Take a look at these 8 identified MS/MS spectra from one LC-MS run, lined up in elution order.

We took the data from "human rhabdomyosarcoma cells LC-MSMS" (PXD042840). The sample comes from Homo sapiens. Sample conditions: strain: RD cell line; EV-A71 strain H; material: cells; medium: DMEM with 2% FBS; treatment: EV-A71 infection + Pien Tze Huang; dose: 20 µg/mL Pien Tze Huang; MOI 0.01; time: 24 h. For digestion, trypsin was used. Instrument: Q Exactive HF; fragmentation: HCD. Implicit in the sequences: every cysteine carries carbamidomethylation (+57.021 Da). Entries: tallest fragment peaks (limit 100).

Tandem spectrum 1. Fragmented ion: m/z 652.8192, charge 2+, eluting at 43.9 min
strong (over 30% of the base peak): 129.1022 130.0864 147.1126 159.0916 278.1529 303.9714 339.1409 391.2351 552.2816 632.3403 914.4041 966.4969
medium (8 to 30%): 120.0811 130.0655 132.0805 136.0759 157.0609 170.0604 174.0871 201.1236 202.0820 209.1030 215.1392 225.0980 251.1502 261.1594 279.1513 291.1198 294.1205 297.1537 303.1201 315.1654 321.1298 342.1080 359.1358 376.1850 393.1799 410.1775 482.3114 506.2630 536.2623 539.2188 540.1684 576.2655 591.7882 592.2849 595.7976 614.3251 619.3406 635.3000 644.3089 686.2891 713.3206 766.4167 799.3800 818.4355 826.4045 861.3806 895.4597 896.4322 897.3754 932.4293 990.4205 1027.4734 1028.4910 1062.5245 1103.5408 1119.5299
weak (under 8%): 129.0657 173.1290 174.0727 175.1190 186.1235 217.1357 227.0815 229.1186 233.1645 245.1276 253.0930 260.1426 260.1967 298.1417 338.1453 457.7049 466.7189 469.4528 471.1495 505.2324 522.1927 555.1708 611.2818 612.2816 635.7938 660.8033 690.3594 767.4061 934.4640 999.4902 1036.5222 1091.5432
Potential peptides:
- NSHAEFLDIMK (99%)
Intensity explained: 56% | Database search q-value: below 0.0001 | Protein match: Deoxyribonuclease TATDN1 (TATDN1, Q6P1N9)
Interpreted peaks:
F immonium 120.0811
y1-H2O 129.1022
y1-NH3 130.0864
y1 147.1126
a2 174.0871
int. LD-CO 201.1236
b2 202.0820
int. HA 209.1030
int. SH 225.0980
int. LD 229.1186
int. FL-CO 233.1645
y2-H2O 260.1426
int. FL 261.1594
y2 278.1529
b3-H2O 321.1298
int. HAE 338.1453
b3 339.1409
int. FLD 376.1850
y3 391.2351
b4 410.1775
b8++ 457.7049
int. EFLD 505.2324
y4 506.2630
b5-NH3 522.1927
b5 539.2188
y9++ 552.2816
y10++ 595.7976
precursor-NH3++ 644.3089
b6 686.2891
y6 766.4167
b7 799.3800
y7 895.4597
b8-NH3 897.3754
b8 914.4041
y8 966.4969
Probably co-isolated: WGDESVPGSPFK/2 at m/z 653.31, with b3 359.1358, y6 632.3403, y8 818.4355, y11 1119.5299

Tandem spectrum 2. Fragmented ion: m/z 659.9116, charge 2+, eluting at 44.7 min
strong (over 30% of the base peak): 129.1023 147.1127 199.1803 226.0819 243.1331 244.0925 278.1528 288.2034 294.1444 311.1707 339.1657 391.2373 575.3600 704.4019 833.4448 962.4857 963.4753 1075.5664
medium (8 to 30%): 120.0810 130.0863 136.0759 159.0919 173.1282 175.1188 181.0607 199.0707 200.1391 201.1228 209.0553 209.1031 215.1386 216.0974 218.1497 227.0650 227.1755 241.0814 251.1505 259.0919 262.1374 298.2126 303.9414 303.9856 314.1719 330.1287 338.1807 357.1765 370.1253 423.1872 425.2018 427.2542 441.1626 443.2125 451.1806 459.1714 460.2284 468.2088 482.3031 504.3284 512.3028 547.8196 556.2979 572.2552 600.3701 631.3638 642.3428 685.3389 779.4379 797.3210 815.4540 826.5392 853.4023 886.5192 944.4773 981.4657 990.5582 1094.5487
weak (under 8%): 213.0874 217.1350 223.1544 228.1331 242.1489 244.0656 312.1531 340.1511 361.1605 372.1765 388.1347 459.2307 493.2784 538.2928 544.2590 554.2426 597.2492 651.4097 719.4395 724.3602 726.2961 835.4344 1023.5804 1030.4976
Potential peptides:
- ELIHLLPIKDK (90%)
Intensity explained: 11% | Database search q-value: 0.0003 | Protein match: Nucleolar complex protein 3 homolog (NOC3L, Q8WTT2)
Interpreted peaks:
y1-H2O 129.1023
y1-NH3 130.0863
y1 147.1127
a2 215.1386
b2 243.1331
y2 262.1374
y8++ 482.3031
b4 493.2784
y5 600.3701
b6 719.4395
y7 826.5392
Probably co-isolated: ENLEEEAIIMK/2 at m/z 659.83, with b2 244.0925, y2 278.1528, b3 357.1765, y3 391.2373, y5 575.3600, y6 704.4019, y7 833.4448, y8 962.4857, y9 1075.5664

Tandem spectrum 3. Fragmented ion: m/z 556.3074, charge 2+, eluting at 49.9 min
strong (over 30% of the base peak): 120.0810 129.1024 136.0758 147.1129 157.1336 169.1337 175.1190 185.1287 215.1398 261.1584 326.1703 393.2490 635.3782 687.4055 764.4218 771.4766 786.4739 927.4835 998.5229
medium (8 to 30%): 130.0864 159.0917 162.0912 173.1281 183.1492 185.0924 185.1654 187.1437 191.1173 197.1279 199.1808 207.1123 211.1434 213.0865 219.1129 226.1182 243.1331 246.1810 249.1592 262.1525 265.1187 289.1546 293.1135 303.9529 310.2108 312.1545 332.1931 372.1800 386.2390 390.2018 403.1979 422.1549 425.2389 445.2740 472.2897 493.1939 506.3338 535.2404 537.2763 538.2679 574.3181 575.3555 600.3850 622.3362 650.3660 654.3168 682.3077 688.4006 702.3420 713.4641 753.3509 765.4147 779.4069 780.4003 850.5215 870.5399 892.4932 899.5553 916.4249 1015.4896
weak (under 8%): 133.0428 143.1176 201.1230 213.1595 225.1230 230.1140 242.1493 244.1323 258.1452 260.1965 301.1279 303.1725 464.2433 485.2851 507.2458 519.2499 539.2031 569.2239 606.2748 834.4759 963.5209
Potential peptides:
- IAYEEIFVK (99%)
Intensity explained: 41% | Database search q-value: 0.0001 | Protein match: Tissue factor pathway inhibitor (TFPI, P10646)
Interpreted peaks:
F immonium 120.0810
y1-H2O 129.1024
y1-NH3 130.0864
Y immonium 136.0758
y1 147.1129
a2 157.1336
b2 185.1287
y2 246.1810
int. EEI 372.1800
int. EIF 390.2018
y3 393.2490
int. YEE 422.1549
y7++ 464.2433
int. AYEE 493.1939
y4 506.3338
int. YEEI 535.2404
b5 606.2748
y5 635.3782
y6 764.4218
y7 927.4835
y8 998.5229
Probably co-isolated: DPLVIELGQK/2 at m/z 556.32, with b2 213.0865, b3 326.1703, y3 332.1931, b4 425.2389, y4 445.2740, y5 574.3181, y6 687.4055, y7 786.4739, y8 899.5553

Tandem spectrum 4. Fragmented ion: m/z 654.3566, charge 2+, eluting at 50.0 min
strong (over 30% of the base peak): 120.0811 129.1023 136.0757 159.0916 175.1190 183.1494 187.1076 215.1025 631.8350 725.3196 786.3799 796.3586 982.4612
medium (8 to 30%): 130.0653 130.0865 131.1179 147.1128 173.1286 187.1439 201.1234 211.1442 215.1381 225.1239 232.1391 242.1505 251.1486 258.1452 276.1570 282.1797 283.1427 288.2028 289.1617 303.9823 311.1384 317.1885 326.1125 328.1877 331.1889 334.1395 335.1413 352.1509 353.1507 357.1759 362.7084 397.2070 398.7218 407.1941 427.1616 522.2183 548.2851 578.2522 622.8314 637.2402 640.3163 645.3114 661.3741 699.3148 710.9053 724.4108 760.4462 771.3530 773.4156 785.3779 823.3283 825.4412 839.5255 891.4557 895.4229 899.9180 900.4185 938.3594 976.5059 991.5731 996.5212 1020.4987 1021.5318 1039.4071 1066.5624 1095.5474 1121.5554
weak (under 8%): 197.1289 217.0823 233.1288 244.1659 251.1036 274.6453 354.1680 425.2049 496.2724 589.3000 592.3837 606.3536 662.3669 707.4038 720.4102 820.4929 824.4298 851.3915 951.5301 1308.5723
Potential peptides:
- LQDMLDGFIKK (90%)
Intensity explained: 13% | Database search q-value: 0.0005 | Protein match: Eukaryotic translation initiation factor 5 (EIF5, P55010)
Interpreted peaks:
F immonium 120.0811
y1-H2O 129.1023
y1-NH3 130.0865
y1 147.1128
b2-NH3 225.1239
b2 242.1505
b3 357.1759
y10-NH3++ 589.3000
y5 592.3837
y6 707.4038
y7 820.4929
y8 951.5301
y9 1066.5624
Probably co-isolated: DVLSVAFSSDNR/2 at m/z 655.33, with y1 175.1190, b2 215.1025, y2 289.1617, b3 328.1877, y5 578.2522, y6 725.3196, y7 796.3586, y8 895.4229, y9 982.4612, y10 1095.5474

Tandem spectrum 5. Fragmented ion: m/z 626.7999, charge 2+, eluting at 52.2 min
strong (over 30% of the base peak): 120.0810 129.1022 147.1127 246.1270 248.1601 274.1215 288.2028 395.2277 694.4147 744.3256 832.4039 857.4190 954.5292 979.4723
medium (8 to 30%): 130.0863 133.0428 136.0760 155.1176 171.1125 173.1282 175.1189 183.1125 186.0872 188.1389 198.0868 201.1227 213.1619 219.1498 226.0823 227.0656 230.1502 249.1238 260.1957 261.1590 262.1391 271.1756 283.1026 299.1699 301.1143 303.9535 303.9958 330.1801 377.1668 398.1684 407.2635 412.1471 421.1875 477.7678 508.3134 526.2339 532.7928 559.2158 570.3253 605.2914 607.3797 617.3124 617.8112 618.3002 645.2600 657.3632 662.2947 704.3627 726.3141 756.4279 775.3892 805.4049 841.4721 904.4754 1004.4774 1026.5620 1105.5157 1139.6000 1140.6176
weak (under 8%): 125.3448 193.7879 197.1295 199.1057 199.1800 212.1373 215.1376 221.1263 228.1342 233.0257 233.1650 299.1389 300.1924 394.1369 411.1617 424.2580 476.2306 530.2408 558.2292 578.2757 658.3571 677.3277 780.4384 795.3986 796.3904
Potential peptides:
- CLFGLGEVDDK (99%)
Intensity explained: 28% | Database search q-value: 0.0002 | Protein match: Kelch-like protein 41 (KLHL41, O60662)
Interpreted peaks:
F immonium 120.0810
y1-H2O 129.1022
y1-NH3 130.0863
a1 133.0428
y1 147.1127
int. GLG 228.1342
a2 246.1270
y2 262.1391
b2 274.1215
y3 377.1668
b3 421.1875
y4 476.2306
y6 662.2947
y7 775.3892
y8 832.4039
y9 979.4723
Probably co-isolated: IGQPTVSYFLK/2 at m/z 626.85, with b2 171.1125, y2 260.1957, b3 299.1699, y3 407.2635, y4 570.3253, y5 657.3632, y6 756.4279, y8 954.5292

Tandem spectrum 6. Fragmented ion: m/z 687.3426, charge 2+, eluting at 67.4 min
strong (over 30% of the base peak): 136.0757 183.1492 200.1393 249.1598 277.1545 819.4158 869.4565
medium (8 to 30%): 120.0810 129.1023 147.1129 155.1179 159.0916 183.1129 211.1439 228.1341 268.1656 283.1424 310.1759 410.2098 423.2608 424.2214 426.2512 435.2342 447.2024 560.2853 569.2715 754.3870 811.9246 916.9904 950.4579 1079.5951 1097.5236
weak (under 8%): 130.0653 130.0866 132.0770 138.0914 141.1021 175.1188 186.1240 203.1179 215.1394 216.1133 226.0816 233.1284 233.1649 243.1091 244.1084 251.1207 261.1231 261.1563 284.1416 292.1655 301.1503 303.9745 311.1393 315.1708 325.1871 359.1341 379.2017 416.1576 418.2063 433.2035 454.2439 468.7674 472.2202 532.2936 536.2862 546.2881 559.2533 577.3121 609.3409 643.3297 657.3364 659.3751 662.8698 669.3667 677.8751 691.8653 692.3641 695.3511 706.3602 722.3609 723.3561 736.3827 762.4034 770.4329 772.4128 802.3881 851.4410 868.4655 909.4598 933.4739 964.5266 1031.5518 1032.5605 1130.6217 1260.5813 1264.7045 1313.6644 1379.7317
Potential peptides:
- IYFMPWTPYR (99%)
Intensity explained: 31% | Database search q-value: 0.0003 | Protein match: Adhesion G protein-coupled receptor L2 (ADGRL2, O95490)
Interpreted peaks:
F immonium 120.0810
Y immonium 136.0757
W immonium 159.0916
y1 175.1188
a2 249.1598
b2 277.1545
y6++ 410.2098
y3-NH3 418.2063
b3 424.2214
y3 435.2342
y4 536.2862
y5 722.3609
y6-NH3 802.3881
y6 819.4158
y7 950.4579
y8 1097.5236
y9 1260.5813
Probably co-isolated: NLPLGWDGKPIPYWLYK/3 at m/z 687.37, with y1 147.1129, b2 228.1341, y2 310.1759, b3 325.1871, y3 423.2608, y4 609.3409, y6 869.4565, y8 1079.5951, y10 1264.7045, y11 1379.7317

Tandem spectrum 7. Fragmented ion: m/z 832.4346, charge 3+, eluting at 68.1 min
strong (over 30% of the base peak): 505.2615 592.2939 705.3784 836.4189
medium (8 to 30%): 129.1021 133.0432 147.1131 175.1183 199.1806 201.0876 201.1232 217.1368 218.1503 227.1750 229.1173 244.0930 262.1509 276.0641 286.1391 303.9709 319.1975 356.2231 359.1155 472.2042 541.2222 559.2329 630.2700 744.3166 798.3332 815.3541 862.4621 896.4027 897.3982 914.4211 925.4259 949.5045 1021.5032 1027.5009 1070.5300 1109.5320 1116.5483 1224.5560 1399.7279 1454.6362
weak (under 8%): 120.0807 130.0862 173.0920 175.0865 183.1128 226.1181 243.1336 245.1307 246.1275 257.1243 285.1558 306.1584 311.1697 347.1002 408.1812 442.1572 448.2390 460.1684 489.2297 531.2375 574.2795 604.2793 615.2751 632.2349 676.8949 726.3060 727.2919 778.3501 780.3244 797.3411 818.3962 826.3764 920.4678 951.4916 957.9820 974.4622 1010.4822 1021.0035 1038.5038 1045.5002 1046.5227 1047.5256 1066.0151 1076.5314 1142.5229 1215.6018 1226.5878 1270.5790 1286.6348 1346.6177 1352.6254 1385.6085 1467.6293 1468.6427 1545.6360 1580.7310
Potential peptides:
- LLEVSDDPQVLAVAAHDVGEYVR (90%)
Intensity explained: 15% | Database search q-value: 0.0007 | Protein match: V-type proton ATPase subunit H (ATP6V1H, Q9UI12)
Interpreted peaks:
y1 175.1183
a2 199.1806
b2 227.1750
b3 356.2231
y16++ 862.4621
y8 974.4622
y19++ 1021.0035
b20-NH3++ 1021.5032
y9-H2O 1027.5009
y9 1045.5002
y20++ 1070.5300
y10 1116.5483
y11 1215.6018
y12 1286.6348
y13 1399.7279
Probably co-isolated: AEGSDVANAVLDGADCIMLSGETAK/3 at m/z 832.06, with y1 147.1131, b2 201.0876, y2 218.1503, y3 319.1975, y4 448.2390, b5 460.1684, y5 505.2615, b6 559.2329, y6 592.2939, b7 630.2700, y7 705.3784, b8 744.3166, b9 815.3541, y8 836.4189, b10 914.4211, y9 949.5045, y10 1109.5320, b12 1142.5229, y11 1224.5560, b14 1270.5790, b15 1385.6085, b16 1545.6360, y15 1580.7310

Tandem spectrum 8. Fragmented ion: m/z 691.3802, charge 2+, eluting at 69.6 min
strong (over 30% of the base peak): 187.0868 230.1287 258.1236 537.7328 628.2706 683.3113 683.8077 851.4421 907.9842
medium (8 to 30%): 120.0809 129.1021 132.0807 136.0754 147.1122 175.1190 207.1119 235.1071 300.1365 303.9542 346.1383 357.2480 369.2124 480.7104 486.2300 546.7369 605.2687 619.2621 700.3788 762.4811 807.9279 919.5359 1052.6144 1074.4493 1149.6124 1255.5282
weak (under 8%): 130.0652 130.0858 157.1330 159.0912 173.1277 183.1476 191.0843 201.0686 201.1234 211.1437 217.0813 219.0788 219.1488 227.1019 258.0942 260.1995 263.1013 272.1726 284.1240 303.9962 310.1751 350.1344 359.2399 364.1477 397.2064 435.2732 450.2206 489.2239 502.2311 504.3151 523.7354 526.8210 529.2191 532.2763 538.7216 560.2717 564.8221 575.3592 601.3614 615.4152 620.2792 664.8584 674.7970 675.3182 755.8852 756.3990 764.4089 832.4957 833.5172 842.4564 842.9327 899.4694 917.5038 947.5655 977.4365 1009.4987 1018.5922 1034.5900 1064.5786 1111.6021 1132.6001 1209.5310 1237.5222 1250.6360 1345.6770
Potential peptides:
- DFTVSGNLLFIR (90%)
Intensity explained: 8% | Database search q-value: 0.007 | Protein match: Isoform LAGE-1A of Cancer/testis antigen 2 (CTAG2, O75638-2)
Interpreted peaks:
F immonium 120.0809
y1 175.1190
a2 235.1071
b2 263.1013
b3-H2O 346.1383
b3 364.1477
y3 435.2732
y7 832.4957
y8 919.5359
y9 1018.5922